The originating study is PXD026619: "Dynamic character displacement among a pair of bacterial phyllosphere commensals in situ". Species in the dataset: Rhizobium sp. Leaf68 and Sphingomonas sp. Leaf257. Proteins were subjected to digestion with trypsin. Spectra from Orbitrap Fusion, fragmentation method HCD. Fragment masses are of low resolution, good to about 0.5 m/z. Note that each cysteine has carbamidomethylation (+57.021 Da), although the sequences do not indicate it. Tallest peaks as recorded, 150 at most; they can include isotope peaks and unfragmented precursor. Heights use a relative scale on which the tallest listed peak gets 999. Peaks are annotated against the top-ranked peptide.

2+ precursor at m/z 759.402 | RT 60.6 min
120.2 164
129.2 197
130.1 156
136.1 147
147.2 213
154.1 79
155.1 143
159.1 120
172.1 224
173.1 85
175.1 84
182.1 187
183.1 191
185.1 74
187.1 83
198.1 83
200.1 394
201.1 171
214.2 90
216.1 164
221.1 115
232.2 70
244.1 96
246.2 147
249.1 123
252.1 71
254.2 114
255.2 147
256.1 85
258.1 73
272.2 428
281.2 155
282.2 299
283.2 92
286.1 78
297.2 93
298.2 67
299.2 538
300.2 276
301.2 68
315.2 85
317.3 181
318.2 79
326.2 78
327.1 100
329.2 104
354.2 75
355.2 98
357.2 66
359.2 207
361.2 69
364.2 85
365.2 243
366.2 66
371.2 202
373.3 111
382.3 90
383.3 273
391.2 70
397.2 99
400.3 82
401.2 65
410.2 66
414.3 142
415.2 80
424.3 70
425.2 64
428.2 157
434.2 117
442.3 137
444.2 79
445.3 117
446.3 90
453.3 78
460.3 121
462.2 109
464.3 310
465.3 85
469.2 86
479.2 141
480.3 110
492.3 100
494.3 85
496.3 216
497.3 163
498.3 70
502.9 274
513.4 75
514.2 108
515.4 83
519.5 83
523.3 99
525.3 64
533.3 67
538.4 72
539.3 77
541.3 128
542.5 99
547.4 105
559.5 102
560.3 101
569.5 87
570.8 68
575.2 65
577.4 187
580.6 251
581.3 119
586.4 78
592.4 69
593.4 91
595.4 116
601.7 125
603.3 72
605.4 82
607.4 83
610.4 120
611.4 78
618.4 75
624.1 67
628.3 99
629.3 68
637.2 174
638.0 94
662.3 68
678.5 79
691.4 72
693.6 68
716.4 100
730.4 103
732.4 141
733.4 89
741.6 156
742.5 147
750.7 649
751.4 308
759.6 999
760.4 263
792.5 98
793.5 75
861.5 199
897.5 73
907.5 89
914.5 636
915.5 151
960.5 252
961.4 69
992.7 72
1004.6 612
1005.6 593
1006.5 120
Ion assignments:
120.2	Imm-F
129.2	y1-H2O
147.2	y1
172.1	a2
182.1	b2-H2O
183.1	b2-NH3
200.1	b2
246.2	y2
281.2	b3-H2O
282.2	b3-NH3
299.2	b3
317.3	y3
382.3	b4-H2O
383.3	b4-NH3
400.3	b4
464.3	y4
465.3	y4 isotope
496.3	b5-H2O
502.9	y9++
514.2	b5
577.4	y5
678.5	y6
750.7	prec-H2O++
792.5	y7
907.5	y8
1004.6	y9
Sequence: QAVTNPDNTIFAVK, almost certain, 99%
Elemental formula: C67H108N18O22; Intensity explained: 28%; Observed mass: 1516.789 Da